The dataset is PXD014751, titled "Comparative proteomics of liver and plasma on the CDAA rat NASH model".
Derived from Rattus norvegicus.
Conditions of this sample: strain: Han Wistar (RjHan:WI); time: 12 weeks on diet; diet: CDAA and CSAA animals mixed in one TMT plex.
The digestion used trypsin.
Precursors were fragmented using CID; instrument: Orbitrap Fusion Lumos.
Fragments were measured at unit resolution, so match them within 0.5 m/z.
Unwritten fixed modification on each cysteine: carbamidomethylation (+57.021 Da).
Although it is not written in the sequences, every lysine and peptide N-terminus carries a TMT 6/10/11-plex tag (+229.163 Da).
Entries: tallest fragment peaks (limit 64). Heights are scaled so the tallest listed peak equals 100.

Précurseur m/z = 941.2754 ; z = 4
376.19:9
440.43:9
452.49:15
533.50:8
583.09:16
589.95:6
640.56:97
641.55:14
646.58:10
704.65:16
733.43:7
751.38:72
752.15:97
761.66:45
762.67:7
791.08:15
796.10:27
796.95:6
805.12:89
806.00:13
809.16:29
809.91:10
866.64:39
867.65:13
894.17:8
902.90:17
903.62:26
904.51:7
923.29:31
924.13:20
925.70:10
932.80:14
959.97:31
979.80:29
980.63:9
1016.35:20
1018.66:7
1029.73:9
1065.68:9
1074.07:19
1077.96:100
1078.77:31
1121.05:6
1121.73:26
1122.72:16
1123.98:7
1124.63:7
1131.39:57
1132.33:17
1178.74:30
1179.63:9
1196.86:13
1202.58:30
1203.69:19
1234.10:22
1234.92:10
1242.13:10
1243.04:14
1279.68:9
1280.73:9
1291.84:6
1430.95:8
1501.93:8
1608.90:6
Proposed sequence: YKEWVDQNSPVLLDDPILCDVAKK [0.99]
Mods: only the fixed ones
Chemical formula: C160[13C]16H281N35[15N]4O48S
Precursor error: -4.3 ppm
Matched intensity: 63%
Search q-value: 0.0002
Residues the ladder does not order: Y1-E3, P10-V11, P16-I17, V21-K23
What each peak is:
- 1077.96: y15++
- 640.56: b6++
- 805.12: b9++
- 751.38: y9++
- 1131.39: b15++
- 761.66: b8++
- 866.64: y11++
- 959.97: b12++
- 923.29: y12++
- 1178.74: y6
- 809.16: y10++
- 979.80: y13++
- 903.62: y4
- 1016.35: b13++
- 1074.07: b14++
- 902.90: b11++
- 704.65: b7++
- 583.09: b5++
- 452.49: y4++
- 646.58: y7++
- 1242.13: y18++
- 376.19: y1
- 440.43: b3++
- 1065.68: b4
- 1279.68: b6
- 1501.93: y9
- 533.50: b4++
- 1018.66: y5
- 904.51: y4 13C
- 1608.90: b9
- 589.95: y6++
- 1291.84: y7
- 1121.05: y16++